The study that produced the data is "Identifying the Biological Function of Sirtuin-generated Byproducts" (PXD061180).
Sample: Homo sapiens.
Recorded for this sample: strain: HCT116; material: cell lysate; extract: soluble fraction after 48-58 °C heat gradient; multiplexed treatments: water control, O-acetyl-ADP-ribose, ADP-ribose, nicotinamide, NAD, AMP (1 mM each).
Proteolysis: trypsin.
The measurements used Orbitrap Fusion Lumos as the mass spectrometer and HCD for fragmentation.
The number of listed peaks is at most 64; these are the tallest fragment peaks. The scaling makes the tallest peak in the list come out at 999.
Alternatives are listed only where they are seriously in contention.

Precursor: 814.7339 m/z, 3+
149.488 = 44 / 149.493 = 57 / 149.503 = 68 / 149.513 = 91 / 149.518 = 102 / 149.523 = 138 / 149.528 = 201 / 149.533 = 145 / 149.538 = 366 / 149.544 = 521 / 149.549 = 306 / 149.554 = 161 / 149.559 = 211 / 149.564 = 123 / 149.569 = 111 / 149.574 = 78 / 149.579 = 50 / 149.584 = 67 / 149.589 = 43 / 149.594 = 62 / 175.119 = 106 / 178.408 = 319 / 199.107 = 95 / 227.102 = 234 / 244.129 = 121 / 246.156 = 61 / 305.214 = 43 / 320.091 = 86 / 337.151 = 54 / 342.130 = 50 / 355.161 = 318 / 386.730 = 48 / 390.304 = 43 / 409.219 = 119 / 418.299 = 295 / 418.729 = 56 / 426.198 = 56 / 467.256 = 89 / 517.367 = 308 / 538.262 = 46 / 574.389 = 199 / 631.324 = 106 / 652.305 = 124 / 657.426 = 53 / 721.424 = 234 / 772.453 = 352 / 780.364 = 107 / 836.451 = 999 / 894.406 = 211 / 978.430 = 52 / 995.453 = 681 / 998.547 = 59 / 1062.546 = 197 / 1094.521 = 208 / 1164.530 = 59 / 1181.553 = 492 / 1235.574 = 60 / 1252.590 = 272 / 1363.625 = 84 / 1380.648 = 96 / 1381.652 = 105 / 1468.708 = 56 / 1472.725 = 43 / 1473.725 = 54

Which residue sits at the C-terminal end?
R = arginine.

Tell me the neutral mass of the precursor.
Evaluating 3 × (m/z − 1.00728) gives 2441.180 Da.

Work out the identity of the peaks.
y1 +R = 175.119, y2 +A = 246.156, y3 +Y = 409.219, y4 +E = 538.262, y5 +N = 652.305, y6 +Q = 780.364, y7 +N = 894.406, y8 +T = 995.453, y9 +V = 1094.521, y10 +S = 1181.553, y11 +A = 1252.590, y12 +Q = 1380.648, b1 +[TMTpro]-L = 418.299, b2 +V = 517.367, b3 +G = 574.389, b4 +M[Oxidation] = 721.424, b5 +D = 836.451, b7 +PE = 1062.546, y8-17 = 978.430, y10-17 = 1164.530, y11-17 = 1235.574, y12-17 = 1363.625, b4-64 = 657.426, b5-64 = 772.453, b7-64 = 998.547, a1 = 390.304, int. PE-28 = 199.107, int. PE = 227.102, int. GM[Oxidation]D = 320.091, int. PEQ-18 = 337.151, int. DPE = 342.130, int. PEQ = 355.161, int. PEQA = 426.198, cleaved tag = 305.214, y12 iso1 = 1381.652

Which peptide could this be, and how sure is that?
1. [TMTpro]-LVGM[Oxidation]DPEQASVTNQNEYAR 99%